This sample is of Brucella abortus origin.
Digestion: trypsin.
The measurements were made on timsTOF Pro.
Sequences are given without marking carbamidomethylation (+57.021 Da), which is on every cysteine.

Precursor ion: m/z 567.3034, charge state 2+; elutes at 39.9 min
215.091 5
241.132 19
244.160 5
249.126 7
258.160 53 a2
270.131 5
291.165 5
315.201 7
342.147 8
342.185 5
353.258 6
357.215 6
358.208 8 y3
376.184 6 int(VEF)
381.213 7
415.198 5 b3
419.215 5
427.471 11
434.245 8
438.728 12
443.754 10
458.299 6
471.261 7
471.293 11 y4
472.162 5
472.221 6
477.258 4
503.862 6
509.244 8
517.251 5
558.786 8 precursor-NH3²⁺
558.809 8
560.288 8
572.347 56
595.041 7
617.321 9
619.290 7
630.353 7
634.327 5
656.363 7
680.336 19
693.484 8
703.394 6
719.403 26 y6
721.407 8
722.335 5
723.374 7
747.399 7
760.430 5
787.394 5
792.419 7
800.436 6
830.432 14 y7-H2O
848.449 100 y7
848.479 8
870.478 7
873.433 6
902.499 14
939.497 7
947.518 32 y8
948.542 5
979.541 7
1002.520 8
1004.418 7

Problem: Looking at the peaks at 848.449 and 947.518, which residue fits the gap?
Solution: The interval measures 99.069 and matches valine (V), residue mass 99.068.

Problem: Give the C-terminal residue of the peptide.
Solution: Lysine (K).

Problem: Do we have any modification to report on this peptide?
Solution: Negative.

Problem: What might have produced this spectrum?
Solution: WVEFTLNPK (99%)

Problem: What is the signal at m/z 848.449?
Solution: m/z 848.449 represents y7, namely the last 7 residues (EFTLNPK), charge 1+.

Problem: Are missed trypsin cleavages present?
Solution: No missed cleavages.

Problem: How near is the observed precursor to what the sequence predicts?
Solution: With a calculated m/z of 567.3031, the error comes to +0.5 ppm.

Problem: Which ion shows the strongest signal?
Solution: m/z 848.449 is labelled y7, which refers to the last 7 residues (EFTLNPK), charge 1+.